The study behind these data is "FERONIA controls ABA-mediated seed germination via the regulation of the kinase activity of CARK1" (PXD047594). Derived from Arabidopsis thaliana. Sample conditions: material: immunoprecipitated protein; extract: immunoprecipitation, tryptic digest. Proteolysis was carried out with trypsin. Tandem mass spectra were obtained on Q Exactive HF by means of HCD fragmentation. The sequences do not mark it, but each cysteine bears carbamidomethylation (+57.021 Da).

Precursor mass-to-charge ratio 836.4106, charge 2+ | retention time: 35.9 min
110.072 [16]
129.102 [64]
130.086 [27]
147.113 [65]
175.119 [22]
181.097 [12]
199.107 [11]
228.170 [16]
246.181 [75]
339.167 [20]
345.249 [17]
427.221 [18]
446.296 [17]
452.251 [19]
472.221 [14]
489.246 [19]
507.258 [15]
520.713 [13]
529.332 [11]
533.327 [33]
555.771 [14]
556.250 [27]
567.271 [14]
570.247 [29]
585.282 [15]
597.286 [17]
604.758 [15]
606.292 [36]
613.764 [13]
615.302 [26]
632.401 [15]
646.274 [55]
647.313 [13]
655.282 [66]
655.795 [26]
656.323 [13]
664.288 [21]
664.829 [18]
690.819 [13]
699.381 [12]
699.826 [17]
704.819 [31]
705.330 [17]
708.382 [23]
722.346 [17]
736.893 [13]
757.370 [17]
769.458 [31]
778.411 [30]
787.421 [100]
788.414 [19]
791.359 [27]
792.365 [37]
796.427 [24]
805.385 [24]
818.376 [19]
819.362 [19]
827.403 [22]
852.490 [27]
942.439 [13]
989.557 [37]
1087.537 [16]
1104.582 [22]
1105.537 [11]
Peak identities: 110.072 [imm(H)] | 129.102 [y1-H2O] | 130.086 [y1-NH3] | 147.113 [y1] | 181.097 [int. PT-H2O] | 199.107 [int. PT] | 228.170 [y2-H2O] | 246.181 [y2] | 339.167 [b4-H2O] | 345.249 [y3] | 427.221 [int. PTLD] | 446.296 [y4] | 452.251 [b5-H2O] | 520.713 [b9²⁺] | 533.327 [y5] | 567.271 [b6-H2O] | 570.247 [b10²⁺] | 585.282 [b6] | 604.758 [b11-H2O²⁺] | 613.764 [b11²⁺] | 615.302 [b12-H3PO4²⁺] | 632.401 [y6] | 655.282 [b12-H2O²⁺] | 664.288 [b12²⁺] | 664.829 [b13-H3PO4²⁺] | 704.819 [b13-H2O²⁺] | 708.382 [y13-H3PO4²⁺] | 722.346 [b7] | 736.893 [y14-H3PO4²⁺] | 757.370 [y13²⁺] | 769.458 [y7] | 787.421 [prec-H3PO4²⁺] | 805.385 [b8-H3PO4] | 827.403 [prec-H2O²⁺] | 852.490 [y8-H3PO4] | 942.439 [b9-H3PO4] | 989.557 [y9-H3PO4] | 1087.537 [y9] | 1104.582 [y10-H3PO4]
Putative IDs:
1) TGPTLDHT(+79.97)HVSTVVK (prob. 0.99)
Mods: phosphorylation on T8 | Precursor mass error: +2.2 ppm | Explained intensity: 67% | Cleavages seen: 10 of 14 | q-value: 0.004 | Neutral mass: 1670.807 Da | Stretches of unproven order: T1-G2, P3-D6